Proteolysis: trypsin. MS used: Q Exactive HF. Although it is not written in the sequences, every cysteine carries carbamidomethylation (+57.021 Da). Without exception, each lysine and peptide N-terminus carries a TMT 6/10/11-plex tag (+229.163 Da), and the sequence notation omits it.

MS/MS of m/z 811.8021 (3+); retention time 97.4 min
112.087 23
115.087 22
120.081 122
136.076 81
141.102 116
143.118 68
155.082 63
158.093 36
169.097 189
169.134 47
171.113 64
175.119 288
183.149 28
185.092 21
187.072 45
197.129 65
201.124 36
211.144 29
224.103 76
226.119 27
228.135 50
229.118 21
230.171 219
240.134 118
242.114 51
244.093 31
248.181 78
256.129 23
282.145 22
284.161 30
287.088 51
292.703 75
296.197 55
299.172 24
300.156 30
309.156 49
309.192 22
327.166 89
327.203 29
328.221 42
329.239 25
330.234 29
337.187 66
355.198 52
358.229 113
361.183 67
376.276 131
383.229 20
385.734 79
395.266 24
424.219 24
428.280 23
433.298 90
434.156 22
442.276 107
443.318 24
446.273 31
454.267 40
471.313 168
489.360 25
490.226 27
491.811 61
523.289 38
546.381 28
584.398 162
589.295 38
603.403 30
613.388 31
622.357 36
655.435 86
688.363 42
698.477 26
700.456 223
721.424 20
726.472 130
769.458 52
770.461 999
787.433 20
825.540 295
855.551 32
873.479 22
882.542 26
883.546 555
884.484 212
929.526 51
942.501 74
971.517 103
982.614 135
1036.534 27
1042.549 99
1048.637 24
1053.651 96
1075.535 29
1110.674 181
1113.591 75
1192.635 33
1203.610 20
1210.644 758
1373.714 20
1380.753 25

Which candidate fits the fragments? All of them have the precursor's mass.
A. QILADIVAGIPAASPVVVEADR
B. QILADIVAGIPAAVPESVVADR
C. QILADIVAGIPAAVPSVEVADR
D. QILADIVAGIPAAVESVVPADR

A, peptide QILADIVAGIPAASPVVVEADR. Matched ions (b and y): 21 for A, 16 for B, 18 for C and 16 for D.

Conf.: 99%
Ions assigned: y1 at 175.119 | y3 at 361.183 | y4 at 490.226 | y5 at 589.295 | y6 at 688.363 | y7 at 787.433 | y8 at 884.484 | y9 at 971.517 | y10 at 1042.549 | y11 at 1113.591 | y12 at 1210.644 | y14 at 1380.753 | b1 at 358.229 | b2 at 471.313 | b3 at 584.398 | b4 at 655.435 | b5 at 770.461 | b6 at 883.546 | b7 at 982.614 | b8 at 1053.651 | b9 at 1110.674 | y1-NH3 at 158.093 | y12-H2O at 1192.635 | a1 at 330.234 | a2 at 443.318 | a6 at 855.551 | int. PA-CO at 141.102 | int. VA-CO at 143.118 | int. PA at 169.097 | int. PV-CO at 169.134 | int. VA at 171.113 | int. IP-CO at 183.149 | int. SP at 185.092 | int. AD at 187.072 | int. PV at 197.129 | int. DI-CO at 201.124 | int. IP at 211.144 | int. VAG at 228.135 | int. DI at 229.118 | int. PAA at 240.134 | int. ASP at 256.129 | int. SPV at 284.161 | int. PVV at 296.197 | int. LAD at 300.156 | int. PAAS at 327.166 | int. ASPV at 355.198 | int. SPVV at 383.229 | int. PVVV at 395.266 | int. PAASP at 424.219 | int. PAASPV at 523.289 | R-NH3 immonium at 112.087 | cleaved tag at 230.171